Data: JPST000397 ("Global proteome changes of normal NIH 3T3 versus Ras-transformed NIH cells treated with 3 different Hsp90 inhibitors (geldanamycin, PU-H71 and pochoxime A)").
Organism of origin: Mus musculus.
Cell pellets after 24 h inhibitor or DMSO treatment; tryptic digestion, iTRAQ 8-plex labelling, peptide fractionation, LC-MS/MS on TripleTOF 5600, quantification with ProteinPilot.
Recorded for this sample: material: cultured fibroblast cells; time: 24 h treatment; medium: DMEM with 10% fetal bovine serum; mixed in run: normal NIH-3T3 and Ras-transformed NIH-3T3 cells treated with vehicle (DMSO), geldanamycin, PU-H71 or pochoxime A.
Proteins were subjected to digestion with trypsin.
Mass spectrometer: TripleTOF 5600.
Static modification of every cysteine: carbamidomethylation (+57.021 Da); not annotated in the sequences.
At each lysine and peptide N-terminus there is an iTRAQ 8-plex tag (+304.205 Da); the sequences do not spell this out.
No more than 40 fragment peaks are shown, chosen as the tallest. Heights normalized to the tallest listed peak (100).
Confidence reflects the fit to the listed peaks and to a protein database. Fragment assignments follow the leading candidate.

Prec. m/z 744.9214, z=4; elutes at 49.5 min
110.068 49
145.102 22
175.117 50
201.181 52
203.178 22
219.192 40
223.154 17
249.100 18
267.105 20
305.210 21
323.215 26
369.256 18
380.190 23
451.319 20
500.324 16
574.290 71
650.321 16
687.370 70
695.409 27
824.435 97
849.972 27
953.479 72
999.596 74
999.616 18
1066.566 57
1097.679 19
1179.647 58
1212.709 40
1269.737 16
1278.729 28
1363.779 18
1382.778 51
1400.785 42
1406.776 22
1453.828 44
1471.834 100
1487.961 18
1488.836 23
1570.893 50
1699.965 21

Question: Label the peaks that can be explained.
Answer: 175.117 (y(1)); 574.290 (y(5)); 687.370 (y(6)); 824.435 (y(7)); 953.479 (y(8)); 1066.566 (y(9)); 1179.647 (y(10)); 1278.729 (y(11)); 1406.776 (y(12)); 369.256 (b(1)++); 999.616 (b(3)); 1212.709 (b(5)); 1400.785 (b(7)); 1471.834 (b(8)); 1570.893 (b(9)); 849.972 (b(10)++); 1488.836 (y(13)-NH3); 1382.778 (b(7)-H2O); 1453.828 (b(8)-H2O); 267.105 (int. EH); 380.190 (int. IEH); 110.068 (imm(H)); 305.210 (whole tag)

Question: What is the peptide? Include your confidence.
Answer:
  KFDVNTSAVQVLIEHIGNLDR, 0.99